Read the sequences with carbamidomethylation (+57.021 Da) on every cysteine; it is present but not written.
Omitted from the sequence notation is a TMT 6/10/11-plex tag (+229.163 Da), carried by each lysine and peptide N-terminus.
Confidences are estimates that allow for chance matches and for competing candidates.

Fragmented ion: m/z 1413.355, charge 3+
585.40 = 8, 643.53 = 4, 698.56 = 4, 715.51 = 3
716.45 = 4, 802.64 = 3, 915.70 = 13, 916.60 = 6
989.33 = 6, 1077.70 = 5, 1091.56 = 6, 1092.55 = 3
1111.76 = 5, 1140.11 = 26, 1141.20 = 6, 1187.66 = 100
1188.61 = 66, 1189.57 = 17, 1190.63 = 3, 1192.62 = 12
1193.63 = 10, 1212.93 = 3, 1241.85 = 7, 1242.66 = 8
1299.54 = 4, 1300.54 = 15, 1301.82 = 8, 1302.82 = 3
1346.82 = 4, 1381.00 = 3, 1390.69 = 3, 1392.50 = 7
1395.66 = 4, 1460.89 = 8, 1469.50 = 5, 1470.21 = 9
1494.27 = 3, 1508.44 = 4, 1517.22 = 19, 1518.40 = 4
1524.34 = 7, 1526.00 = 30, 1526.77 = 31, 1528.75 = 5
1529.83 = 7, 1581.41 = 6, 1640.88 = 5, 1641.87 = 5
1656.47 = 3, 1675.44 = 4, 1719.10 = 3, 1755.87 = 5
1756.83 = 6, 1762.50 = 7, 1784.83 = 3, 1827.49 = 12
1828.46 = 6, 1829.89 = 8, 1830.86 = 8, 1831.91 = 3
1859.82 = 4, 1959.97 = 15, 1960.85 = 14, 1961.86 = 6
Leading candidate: TLSAISSSTDPTSYDGFGPFM[+15.9949]PGFDIIPYN[+0.9840]DLPALER (moderate) or TLSAISSSTDPTSYDGFGPFM[+15.9949]PGFDIIPYNDLPALER with an M+1 precursor (very weak)
Interpreted peaks for the first candidate: [(585.40, "y5"), (698.56, "y6"), (1091.56, "y9"), (1188.61, "y10"), (1301.82, "y11"), (1529.83, "y13"), (1111.76, "y19++"), (1140.11, "y20++"), (1581.41, "y28++"), (1675.44, "y30++"), (1719.10, "y31++"), (715.51, "b5"), (802.64, "b6"), (1077.70, "b9"), (1192.62, "b10"), (1390.69, "b12"), (1640.88, "b14"), (1755.87, "b15"), (1959.97, "b17"), (1526.00, "b27++"), (1827.49, "b32++"), (1517.22, "b27-H2O++ or b27-NH3++"), (1092.55, "y9 M+1"), (1189.57, "y10 M+1"), (1193.63, "b10 M+1"), (1302.82, "y11 M+1"), (1641.87, "b14 M+1"), (1756.83, "b15 M+1"), (1960.85, "b17 M+1")]

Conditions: Taxon: Homo sapiens. Protease used: trypsin. Acquisition: CID on Orbitrap Fusion Lumos. MS2 resolution: low (0.5 m/z tolerance).